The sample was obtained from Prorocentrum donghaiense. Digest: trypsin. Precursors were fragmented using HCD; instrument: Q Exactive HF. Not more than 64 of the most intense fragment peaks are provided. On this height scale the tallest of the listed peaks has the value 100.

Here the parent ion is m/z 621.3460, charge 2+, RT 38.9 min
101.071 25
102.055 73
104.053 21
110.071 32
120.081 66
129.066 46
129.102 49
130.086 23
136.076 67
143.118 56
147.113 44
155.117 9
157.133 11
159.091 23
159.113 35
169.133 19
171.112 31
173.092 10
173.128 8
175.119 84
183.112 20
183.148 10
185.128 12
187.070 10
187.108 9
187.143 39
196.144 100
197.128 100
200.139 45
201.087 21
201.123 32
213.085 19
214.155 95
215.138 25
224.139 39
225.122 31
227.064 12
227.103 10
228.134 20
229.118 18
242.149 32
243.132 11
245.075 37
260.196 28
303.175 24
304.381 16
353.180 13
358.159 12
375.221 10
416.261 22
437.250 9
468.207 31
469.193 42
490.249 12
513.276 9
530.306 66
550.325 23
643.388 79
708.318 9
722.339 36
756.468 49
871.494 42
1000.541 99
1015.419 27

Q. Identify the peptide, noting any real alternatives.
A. QIEDLLNLQR [confident]

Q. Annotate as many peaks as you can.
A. 101.071 (a1), 102.055 (imm. E), 175.119 (y1), 214.155 (a2), 224.139 (b2-H2O), 225.122 (b2-NH3), 242.149 (b2), 303.175 (y2), 353.180 (b3-H2O), 358.159 (int. IED), 416.261 (y3), 468.207 (b4-H2O), 469.193 (b4-NH3), 513.276 (y4-NH3), 530.306 (y4), 643.388 (y5), 756.468 (y6), 871.494 (y7), 1000.541 (y8)

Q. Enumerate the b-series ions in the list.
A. b2.

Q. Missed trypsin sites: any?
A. No, none.

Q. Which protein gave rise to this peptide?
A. Large ribosomal subunit protein mL43 (PCOR1329_LOCUS70157, A0ABN9WSF2, Prorocentrum cordatum), residues 80 to 89.